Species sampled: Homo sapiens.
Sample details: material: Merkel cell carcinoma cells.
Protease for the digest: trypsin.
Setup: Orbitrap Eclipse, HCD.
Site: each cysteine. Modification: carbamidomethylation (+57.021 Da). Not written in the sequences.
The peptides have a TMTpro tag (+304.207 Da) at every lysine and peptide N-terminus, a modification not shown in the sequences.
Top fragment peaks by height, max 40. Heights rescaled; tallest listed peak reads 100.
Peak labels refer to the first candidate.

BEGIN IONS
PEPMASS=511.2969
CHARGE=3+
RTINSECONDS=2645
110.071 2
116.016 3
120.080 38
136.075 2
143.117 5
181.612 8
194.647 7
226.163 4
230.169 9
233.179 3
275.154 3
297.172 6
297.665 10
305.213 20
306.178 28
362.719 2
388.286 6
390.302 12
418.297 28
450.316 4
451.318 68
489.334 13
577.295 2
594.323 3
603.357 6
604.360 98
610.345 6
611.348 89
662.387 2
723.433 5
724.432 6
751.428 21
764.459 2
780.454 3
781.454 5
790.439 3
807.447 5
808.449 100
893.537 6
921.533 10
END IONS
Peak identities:
| m/z | ion |
|---|---|
| 451.318 | y1 |
| 226.163 | y1^2 |
| 611.348 | y2 |
| 306.178 | y2^2 |
| 724.432 | y3 |
| 362.719 | y3^2 |
| 781.454 | y4 |
| 418.297 | b1 |
| 489.334 | b2 |
| 604.360 | b3 |
| 751.428 | b4 |
| 808.449 | b5 |
| 921.533 | b6 |
| 594.323 | y2-NH3 |
| 297.665 | y2-NH3^2 |
| 790.439 | b5-H2O |
| 390.302 | a1 |
| 723.433 | a4 |
| 780.454 | a5 |
| 893.537 | a6 |
| 120.080 | immonium F |
| 305.213 | tag ion |
Leading candidate: IADFGLCK - 99%
PTMs: only the fixed ones
Share of listed intensity explained: 88%
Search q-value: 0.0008
Measured neutral mass: 1530.869 Da
Residues whose order the peaks leave open: none